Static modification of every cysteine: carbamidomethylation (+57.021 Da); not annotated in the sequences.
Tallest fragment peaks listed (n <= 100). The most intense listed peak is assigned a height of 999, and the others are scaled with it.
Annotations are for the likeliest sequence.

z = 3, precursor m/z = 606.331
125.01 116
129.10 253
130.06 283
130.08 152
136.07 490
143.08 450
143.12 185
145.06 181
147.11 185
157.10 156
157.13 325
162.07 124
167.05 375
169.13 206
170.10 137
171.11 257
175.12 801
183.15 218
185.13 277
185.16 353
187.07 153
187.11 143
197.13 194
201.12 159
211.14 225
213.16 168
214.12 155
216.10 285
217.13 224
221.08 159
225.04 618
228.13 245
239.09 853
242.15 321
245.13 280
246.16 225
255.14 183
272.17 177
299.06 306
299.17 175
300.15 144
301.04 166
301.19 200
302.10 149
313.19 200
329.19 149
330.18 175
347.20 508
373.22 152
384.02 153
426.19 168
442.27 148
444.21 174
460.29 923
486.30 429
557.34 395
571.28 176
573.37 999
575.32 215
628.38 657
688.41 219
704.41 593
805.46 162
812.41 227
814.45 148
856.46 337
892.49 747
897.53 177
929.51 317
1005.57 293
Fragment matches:
573.37 → y5
460.29 → y4
175.12 → y1
892.49 → y8
704.41 → y6
347.20 → y3
143.08 → b2
242.15 → b3
1005.57 → y9
228.13 → int AVG
812.41 → b9
246.16 → y2
299.17 → b4
330.18 → y3-NH3
805.46 → y7
302.10 → int ADD
442.27 → y4-H2O
300.15 → int LAD
Peptide: AAVGLADDVLSTMLLTAR
Confidence in the match: firm
Alternative assignments: none in contention
Share of listed intensity explained: 36% | Cleavages seen: 12 of 17 | Residues whose order the peaks leave open: L5-V9

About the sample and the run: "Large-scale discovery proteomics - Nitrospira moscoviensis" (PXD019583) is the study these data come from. This one is from Nitrospira moscoviensis. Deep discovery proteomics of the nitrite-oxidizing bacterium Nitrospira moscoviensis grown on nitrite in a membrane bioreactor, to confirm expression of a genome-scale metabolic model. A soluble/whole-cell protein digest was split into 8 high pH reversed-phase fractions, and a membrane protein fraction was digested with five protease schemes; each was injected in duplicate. Proteolysis: trypsin. Instrument: Q Exactive.